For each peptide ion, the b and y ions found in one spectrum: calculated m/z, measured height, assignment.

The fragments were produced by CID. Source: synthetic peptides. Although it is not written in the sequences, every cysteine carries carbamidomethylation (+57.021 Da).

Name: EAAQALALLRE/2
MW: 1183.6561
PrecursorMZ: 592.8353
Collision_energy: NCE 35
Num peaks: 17
272.124 3 b3
304.162 12 y2
400.183 1 b4
417.246 7 y3
457.277 1 y8^2
471.220 9 b5
519.309 100 b10^2
528.314 2 y10^2
530.330 6 y4
584.304 9 b6
601.367 6 y5
655.341 10 b7
714.451 3 y6
768.425 10 b8
785.488 2 y7
881.509 15 b9
1037.610 8 b10

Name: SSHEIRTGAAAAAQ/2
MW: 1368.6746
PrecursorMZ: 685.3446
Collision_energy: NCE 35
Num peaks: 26
218.114 4 y2
289.151 3 y3
312.130 1 b3
360.188 2 y4
431.225 3 y5
441.173 6 b4
505.754 6 b10^2
541.273 25 b11^2
554.257 7 b5
559.283 2 y7
576.791 73 b12^2
598.313 36 y12^2
612.310 100 b13^2
641.829 2 y13^2
660.331 3 y8
710.358 5 b6
811.406 2 b7
816.432 9 y9
868.427 2 b8
929.516 8 y10
939.464 6 b9
1010.501 10 b10
1058.559 6 y11
1081.538 15 b11
1152.576 14 b12
1223.613 16 b13

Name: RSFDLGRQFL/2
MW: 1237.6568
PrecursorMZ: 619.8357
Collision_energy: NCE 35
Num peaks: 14
279.170 2 y2
391.209 3 b3
407.229 1 y3
416.725 11 b7^2
480.754 6 b8^2
506.236 100 b4
554.288 5 b9^2
563.330 52 y4
676.341 3 b6
733.436 94 y6
832.442 2 b7
848.462 2 y7
995.531 2 y8
1082.563 5 y9

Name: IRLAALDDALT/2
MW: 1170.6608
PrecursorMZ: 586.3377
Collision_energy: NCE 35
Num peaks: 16
233.150 3 y2
270.192 1 b2
434.748 4 b8^2
454.314 3 b4
470.267 39 b9^2
525.351 3 b5
526.809 100 b10^2
534.241 3 y5
638.435 9 b6
647.325 2 y6
718.362 2 y7
753.462 7 b7
868.489 6 b8
902.483 1 y9
939.526 40 b9
1052.610 12 b10

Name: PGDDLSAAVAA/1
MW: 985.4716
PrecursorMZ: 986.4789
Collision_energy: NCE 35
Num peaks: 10
385.135 18 b4
402.235 2 y5
489.267 1 y6
498.219 12 b5
585.251 6 b6
602.351 3 y7
656.289 17 b7
727.326 15 b8
826.394 65 b9
897.431 100 b10

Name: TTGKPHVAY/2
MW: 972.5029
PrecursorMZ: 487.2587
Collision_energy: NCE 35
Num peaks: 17
182.081 16 y1
203.103 29 b2
253.118 27 y2
311.669 1 b6^2
352.187 18 y3
361.203 23 b7^2
386.211 12 y7^2
388.219 39 b4
396.722 100 b8^2
436.735 13 y8^2
586.298 23 y5
622.331 22 b6
714.393 2 y6
721.399 40 b7
771.415 61 y7
792.436 6 b8
872.462 2 y8

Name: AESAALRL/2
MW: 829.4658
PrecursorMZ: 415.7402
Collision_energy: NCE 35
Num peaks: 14
132.102 4 y1
201.087 45 b2
236.666 1 y4^2
288.119 19 b3
315.700 5 y6^2
350.193 26 b7^2
359.156 8 b4
380.222 2 y7^2
401.287 20 y3
430.193 8 b5
472.324 26 y4
543.361 19 y5
630.393 100 y6
699.378 16 b7

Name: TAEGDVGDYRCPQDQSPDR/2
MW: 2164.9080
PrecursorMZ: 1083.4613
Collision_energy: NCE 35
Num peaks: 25
387.199 2 y3
474.231 3 y4
573.251 2 b6
602.289 41 y5
711.315 100 y11^2
717.316 2 y6
745.300 5 b8
768.828 2 y12^2
797.339 3 y13^2
846.873 74 y14^2
904.387 1 y15^2
932.898 20 y16^2
942.428 11 y8
997.419 2 y17^2
1032.937 1 y18^2
1064.464 5 b10
1102.458 7 y9
1224.495 4 b11
1421.623 10 y11
1449.606 2 b13
1564.633 45 b14
1692.740 2 y14
1779.724 1 b16
1991.804 8 b18
1993.830 1 y17

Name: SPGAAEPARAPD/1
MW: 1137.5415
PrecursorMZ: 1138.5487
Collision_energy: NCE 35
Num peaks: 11
458.236 2 y4
513.230 2 b6
626.326 30 y6
755.368 1 y7
826.405 2 y8
837.421 19 b9
897.442 7 y9
908.458 9 b10
954.464 100 y10
1005.511 11 b11
1051.517 5 y11

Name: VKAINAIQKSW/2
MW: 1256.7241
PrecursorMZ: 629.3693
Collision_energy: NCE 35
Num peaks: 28
205.097 11 y1
228.171 18 b2
263.671 3 b5^2
292.129 25 y2
299.208 14 b3
331.187 3 y5^2
355.732 3 b7^2
366.706 2 y6^2
412.292 15 b4
420.224 25 y3
423.727 2 y7^2
480.269 9 y8^2
483.808 16 b9^2
515.788 5 y9^2
526.335 30 b5
527.324 100 b10^2
548.283 31 y4
579.835 38 y10^2
597.372 55 b6
661.367 29 y5
710.456 47 b7
732.404 26 y6
838.515 43 b8
846.447 49 y7
959.531 22 y8
966.609 59 b9
1030.568 69 y9
1053.641 11 b10

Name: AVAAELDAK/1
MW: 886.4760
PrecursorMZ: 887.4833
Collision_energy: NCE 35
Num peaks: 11
313.187 14 b4
333.177 24 y3
442.230 38 b5
446.261 56 y4
555.314 45 b6
575.304 44 y5
646.341 68 y6
670.341 100 b7
717.378 1 y7
741.378 74 b8
816.446 5 y8